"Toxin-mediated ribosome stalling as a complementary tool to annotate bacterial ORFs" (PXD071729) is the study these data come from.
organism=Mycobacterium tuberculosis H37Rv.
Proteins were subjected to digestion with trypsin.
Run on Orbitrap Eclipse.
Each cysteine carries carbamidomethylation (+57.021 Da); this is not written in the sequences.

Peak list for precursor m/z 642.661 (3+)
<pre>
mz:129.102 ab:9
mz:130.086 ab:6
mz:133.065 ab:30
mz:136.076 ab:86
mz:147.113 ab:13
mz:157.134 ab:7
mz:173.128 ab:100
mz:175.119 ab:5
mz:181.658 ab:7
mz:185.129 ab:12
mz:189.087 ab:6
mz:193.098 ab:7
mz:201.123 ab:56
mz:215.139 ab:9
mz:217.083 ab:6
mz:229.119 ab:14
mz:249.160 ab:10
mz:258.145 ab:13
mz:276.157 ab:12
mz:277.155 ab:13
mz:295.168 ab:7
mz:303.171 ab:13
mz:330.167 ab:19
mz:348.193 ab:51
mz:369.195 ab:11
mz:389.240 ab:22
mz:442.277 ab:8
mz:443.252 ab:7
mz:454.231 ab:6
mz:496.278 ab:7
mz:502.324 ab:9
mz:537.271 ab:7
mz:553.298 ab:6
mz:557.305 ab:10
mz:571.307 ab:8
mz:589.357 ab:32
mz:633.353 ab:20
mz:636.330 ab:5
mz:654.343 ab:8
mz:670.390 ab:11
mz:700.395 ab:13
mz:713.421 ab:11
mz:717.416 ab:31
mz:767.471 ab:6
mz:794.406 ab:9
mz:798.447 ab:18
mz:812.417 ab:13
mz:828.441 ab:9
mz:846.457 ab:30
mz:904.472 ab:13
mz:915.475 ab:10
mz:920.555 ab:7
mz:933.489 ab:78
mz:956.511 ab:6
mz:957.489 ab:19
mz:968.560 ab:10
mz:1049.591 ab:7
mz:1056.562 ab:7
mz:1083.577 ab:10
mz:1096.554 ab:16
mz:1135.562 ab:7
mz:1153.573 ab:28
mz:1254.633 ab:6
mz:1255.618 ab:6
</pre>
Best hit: TVELAGTTGYSEQSLLEK (confidence 99%)
Modified residues: none | Molecular formula: C83H136N20O32 | Calculated mass: 1924.9630 Da | Bonds covered: 15 of 17 | Species: Mycobacterium tuberculosis | Measured neutral mass: 1924.961 Da
Marked peaks: a2 173.13, Imm-Y 136.08, y8 933.49, b2 201.12, y5 589.36, y6 717.42, y7 846.46, y10 1153.57, y3 389.24, b3 330.17, y9 1096.55, internal-VE 229.12, b9-H2O 812.42, y2-H2O 258.15, y1 147.11, y6-NH3 700.40, y2 276.16, internal-LA 185.13, y8-H2O 915.48, y1-H2O 129.10, y7-H2O 828.44, y4 502.32, b7-H2O 654.34, b6 571.31, b4 443.25, b5-H2O 496.28, internal-LA-CO 157.13, y10-H2O 1135.56, internal-SE 217.08, y11 1254.63, b6-H2O 553.30, internal-SE-CO 189.09, y1-NH3 130.09
Likely co-fragmented peptide: SLDGLQIDAPVR [z=2] - y1 175.12, y4 442.28, y5 557.31, y6 670.39, y7 798.45, y9 968.56, y10 1083.58